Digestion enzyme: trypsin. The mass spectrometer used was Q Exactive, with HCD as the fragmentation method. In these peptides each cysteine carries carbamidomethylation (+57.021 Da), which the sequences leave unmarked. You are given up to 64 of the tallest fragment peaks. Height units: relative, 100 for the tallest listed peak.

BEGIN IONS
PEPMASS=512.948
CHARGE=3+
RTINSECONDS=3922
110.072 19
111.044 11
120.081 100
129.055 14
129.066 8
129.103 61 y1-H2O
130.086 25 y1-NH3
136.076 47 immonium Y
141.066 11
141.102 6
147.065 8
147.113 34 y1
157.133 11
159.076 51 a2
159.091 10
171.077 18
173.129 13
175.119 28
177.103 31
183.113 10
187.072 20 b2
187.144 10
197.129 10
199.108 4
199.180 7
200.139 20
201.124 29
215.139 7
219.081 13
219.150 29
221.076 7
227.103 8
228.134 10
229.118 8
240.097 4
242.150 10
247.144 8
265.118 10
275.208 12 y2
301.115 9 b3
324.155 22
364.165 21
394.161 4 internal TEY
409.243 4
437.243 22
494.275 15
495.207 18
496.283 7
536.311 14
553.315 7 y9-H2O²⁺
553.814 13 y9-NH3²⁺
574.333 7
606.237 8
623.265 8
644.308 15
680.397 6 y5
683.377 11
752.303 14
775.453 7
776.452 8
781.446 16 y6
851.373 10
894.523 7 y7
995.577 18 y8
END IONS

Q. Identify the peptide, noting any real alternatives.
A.
#1 DANLQTLTEYLKK (0.99)